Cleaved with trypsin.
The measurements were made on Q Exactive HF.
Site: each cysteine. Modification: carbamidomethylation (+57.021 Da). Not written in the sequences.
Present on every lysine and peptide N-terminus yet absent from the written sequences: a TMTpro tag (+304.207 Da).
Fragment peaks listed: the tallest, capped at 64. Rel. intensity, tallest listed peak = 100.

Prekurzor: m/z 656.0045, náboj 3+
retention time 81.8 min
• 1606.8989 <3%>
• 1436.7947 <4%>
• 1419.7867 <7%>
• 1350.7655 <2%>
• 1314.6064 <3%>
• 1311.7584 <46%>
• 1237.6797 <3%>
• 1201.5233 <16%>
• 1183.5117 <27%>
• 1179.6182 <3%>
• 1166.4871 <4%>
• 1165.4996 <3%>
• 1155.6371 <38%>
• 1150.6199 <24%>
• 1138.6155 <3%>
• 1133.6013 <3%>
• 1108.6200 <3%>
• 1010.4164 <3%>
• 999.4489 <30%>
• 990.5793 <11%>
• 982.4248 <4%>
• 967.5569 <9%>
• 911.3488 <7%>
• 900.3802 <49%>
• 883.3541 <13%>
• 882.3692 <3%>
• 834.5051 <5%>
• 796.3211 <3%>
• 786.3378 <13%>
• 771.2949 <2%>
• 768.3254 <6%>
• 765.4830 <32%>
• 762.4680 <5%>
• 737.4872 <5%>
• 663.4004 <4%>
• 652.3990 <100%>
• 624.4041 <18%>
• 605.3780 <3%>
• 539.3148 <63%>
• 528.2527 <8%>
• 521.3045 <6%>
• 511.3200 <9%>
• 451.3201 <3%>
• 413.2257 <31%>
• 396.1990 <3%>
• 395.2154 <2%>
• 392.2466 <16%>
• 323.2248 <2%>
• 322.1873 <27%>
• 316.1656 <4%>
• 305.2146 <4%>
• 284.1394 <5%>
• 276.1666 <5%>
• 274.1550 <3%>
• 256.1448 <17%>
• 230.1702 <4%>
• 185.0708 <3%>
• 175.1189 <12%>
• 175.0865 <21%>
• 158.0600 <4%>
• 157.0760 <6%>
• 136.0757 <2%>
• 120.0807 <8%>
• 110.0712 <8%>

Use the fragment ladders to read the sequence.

The precursor m/z of 656.0045 at charge 3+ translates to a neutral mass of 1964.992 Da.

From the C-terminus, the y series, with water plus one proton (19.018) as its origin:
y1 175.1189: +156.1011 = R
y2 276.1666: +101.0477 = T
y3 413.2257: +137.0591 = H
y4 528.2527: +115.0270 = D
y6 786.3378: +258.0851 = maybe E + E
y7 900.3802: +114.0424 = N
y8 999.4489: +99.0687 = V
y(n) 1201.5233: +202.0744 = a gap that may be A + M, or D + S (this step gives no order)
y(n) 1314.6064: +113.0831 = L/I
Gap from the last y ion to MH+: 651.39 = a gap of unknown composition

We read the b series from the N-terminus, starting from a proton (1.007):
b1 392.2466: +391.2393 = S with the terminal +304.21
b2 539.3148: +147.0682 = F
b3 652.3990: +113.0842 = L/I
b4 765.4830: +113.0840 = L/I
b(n) 967.5569: +202.0739 = a gap that may be A + M, or D + S (this step gives no order)

Putting the steps together: SFLL[202.0739]VN[258.0851]DHTR. This is not a full sequence. Leu and Ile weigh the same, so both are written L.

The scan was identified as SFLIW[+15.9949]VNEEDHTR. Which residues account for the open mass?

202.0739 Da is W[+15.9949], whose residues add up to 202.074.
258.0851 Da is EE, whose residues add up to 258.085.
Total: 1964.992 Da calculated, 1964.992 Da from the precursor.

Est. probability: 90%
Fragment ions: 110.07 H immonium, 120.08 F immonium, 175.12 y1, 276.17 y2, 305.21 whole tag, 316.17 int. IW[+15.9949], 392.25 b1, 395.22 y3-H2O, 396.20 y3-NH3, 413.23 y3, 511.32 a2, 521.30 b2-H2O, 528.25 y4, 539.31 b2, 624.40 a3, 652.40 b3, 737.49 a4, 765.48 b4, 768.33 y6-H2O, 786.34 y6, 882.37 y7-H2O, 883.35 y7-NH3, 900.38 y7, 967.56 b5, 982.42 y8-NH3, 999.45 y8, 1183.51 y9-H2O, 1201.52 y9, 1314.61 y10